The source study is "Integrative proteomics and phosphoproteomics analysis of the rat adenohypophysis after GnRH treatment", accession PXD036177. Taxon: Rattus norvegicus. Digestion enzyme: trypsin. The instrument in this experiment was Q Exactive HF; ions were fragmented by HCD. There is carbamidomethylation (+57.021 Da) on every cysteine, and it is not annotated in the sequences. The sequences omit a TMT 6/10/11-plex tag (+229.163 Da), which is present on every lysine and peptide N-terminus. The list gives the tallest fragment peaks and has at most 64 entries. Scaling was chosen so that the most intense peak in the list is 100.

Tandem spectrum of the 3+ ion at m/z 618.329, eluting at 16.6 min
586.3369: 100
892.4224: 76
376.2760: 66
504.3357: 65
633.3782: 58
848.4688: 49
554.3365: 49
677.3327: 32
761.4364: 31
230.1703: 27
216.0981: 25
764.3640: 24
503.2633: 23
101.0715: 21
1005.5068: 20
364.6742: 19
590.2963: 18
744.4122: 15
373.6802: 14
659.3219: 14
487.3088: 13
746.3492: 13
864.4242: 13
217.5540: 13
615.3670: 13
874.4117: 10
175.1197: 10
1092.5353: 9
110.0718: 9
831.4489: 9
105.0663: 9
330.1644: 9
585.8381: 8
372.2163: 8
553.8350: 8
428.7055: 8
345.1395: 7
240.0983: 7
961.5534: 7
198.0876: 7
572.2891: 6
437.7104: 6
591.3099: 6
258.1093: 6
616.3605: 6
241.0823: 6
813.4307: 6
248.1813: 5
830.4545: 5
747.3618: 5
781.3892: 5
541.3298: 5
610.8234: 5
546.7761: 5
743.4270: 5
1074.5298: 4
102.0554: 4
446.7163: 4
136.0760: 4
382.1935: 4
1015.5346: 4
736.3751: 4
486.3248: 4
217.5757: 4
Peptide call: SGESSSQLSQEQK (99%)
PTMs: only the fixed ones; Chemical formula: C70[13C]8H131N19[15N]2O30; Bonds covered: 10 of 12; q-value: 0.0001; Observed mass: 1851.965 Da
Interpreted peaks:
101.0715 imm. Q
102.0554 imm. E
198.0876 int SQ-H2O
216.0981 int SQ
230.1703 intact tag
240.0983 int QE-H2O
258.1093 int QE
345.1395 int SQE
372.2163 y4-H2O²⁺
376.2760 y1
486.3248 y2-H2O
487.3088 y2-NH3
503.2633 b3
504.3357 y2
572.2891 b4-H2O
590.2963 b4
615.3670 y3-H2O
633.3782 y3
659.3219 b5-H2O
677.3327 b5
743.4270 y4-H2O
744.4122 y4-NH3
746.3492 b6-H2O
761.4364 y4
764.3640 b6
830.4545 y5-H2O
831.4489 y5-NH3
848.4688 y5
864.4242 a7
874.4117 b7-H2O
892.4224 b7
961.5534 y6
1005.5068 b8
1074.5298 b9-H2O
1092.5353 b9